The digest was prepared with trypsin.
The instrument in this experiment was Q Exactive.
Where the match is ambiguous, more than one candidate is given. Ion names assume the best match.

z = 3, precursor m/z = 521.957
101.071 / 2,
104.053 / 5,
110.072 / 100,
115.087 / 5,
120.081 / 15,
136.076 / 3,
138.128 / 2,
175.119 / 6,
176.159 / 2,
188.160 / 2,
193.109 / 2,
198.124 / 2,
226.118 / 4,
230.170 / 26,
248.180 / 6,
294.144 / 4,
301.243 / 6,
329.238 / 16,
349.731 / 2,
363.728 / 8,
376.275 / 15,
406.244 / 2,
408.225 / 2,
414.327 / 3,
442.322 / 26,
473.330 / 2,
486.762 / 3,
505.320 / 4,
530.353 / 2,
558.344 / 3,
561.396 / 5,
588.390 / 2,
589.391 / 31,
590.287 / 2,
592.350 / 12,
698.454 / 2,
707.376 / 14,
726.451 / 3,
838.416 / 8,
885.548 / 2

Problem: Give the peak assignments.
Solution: 376.275 (y1 +K[TMT6plex]); 505.320 (y2 +E); 592.350 (y3 +S); 707.376 (y4 +D); 838.416 (y5 +M); 329.238 (b1 +[TMT6plex]-V); 442.322 (b2 +I); 589.391 (b3 +F); 726.451 (b4 +H); 363.728 (b4^2+); 486.762 (b6^2+ +MD); 301.243 (a1); 414.327 (a2); 561.396 (a3); 698.454 (a4); 104.053 (M immonium); 110.072 (H immonium); 120.081 (F immonium); 230.170 (whole tag)

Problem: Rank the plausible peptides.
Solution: [TMT6plex]-VIFHMDSEK[TMT6plex] (prob. 99%)

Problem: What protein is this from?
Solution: Complement component C7 (C7, Q29RQ1), residues 315 to 323.

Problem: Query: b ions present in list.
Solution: b1, b2, b3, b4 and b6.

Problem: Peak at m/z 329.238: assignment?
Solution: The signal at m/z 329.238 is annotated b1: the first residue (V), charge 1+.